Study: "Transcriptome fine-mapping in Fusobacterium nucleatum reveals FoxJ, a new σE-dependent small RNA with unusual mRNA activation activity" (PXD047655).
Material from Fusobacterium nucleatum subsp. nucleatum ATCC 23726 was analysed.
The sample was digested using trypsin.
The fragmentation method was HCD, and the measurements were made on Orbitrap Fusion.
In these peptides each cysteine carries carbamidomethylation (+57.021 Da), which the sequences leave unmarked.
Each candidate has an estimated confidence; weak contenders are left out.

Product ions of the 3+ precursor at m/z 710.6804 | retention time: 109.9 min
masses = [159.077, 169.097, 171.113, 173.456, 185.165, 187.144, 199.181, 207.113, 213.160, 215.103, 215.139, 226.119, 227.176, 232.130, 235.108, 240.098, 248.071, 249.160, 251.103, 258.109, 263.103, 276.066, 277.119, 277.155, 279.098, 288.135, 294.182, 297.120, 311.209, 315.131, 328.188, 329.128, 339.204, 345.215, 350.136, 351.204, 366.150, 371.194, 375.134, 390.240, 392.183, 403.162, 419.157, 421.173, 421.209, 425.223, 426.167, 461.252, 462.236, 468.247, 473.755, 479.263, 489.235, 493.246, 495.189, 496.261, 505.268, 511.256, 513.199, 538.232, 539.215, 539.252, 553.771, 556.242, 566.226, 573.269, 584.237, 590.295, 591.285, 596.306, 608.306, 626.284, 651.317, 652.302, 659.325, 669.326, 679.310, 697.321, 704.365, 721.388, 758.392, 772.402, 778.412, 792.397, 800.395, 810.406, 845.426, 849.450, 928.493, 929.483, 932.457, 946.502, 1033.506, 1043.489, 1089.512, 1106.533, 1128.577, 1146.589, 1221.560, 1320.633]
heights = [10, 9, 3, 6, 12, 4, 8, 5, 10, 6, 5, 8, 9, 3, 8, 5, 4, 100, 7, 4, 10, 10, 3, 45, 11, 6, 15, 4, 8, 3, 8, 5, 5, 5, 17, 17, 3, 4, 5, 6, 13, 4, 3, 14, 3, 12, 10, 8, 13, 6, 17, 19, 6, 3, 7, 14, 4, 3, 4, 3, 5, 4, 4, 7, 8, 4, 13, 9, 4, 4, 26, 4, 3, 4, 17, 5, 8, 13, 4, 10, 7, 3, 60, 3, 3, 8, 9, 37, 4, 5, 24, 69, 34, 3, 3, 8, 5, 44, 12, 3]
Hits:
- ASFDYILVDCPAGIEQGFK | 99%
Precursor error: +2.5 ppm
Intensity explained: 67%
Protein match: Septum site-determining protein MinD (minD, D5RC51)
Protein's organism: Fusobacterium nucleatum
Precursor neutral mass: 2129.019 Da
Order not fixed by the main ion series: A1-S2, F3-D4, F18-K19
Assigned peaks: y9 (946.502) | y7 (778.412) | y2-NH3 (277.155) | y8 (849.450) | y5 (608.306) | y4 (479.263) | y3 (351.204) | internal SFD (350.136) | y9^2 (473.755) | y2 (294.182) | b4 (421.173) | b5 (584.237) | b6 (697.321) | y4-NH3 (462.236) | internal DYI (392.183) | y11 (1221.560) | internal LV-CO (185.165) | internal DY (279.098) | internal FDY (426.167) | internal DC (276.066) | b2 (159.077) | y6 (721.388) | internal LV (213.160) | internal FD (263.103) | y5-H2O (590.295) | internal IL (227.176) | internal PA (169.097) | internal PAG (226.119) | internal LVD (328.188) | internal SF (235.108) | b5-H2O (566.226) | b6-H2O (679.310) | internal IL-CO (199.181) | y10 (1106.533) | b7 (810.406) | y4-H2O (461.252) | a5 (556.242) | internal DY-CO (251.103) | b3-H2O (288.135) | internal PAGIE (468.247) | internal YIL (390.240) | internal VD (215.103) | internal SF-CO (207.113) | a6 (669.326) | internal CPA (329.128) | internal EQ-H2O (240.098) | internal VDC (375.134) | internal PAGI (339.204) | y9-NH3 (929.483) | b4-H2O (403.162) | internal DYIL (505.268) | internal PAGIEQ (596.306) | y5-NH3 (591.285) | internal EQ (258.109) | internal FDYI (539.252) | y12-NH3^2 (652.302) | y6-NH3 (704.365) | y10^2 (553.771) | internal EQG-H2O (297.120) | internal IEQ (371.194) | y9-H2O (928.493) | internal SFDY (513.199) | internal DC-CO (248.071) | y12 (1320.633) | b7-H2O (792.397) | internal GI (171.113) | y10-NH3 (1089.512) | internal EQG (315.131)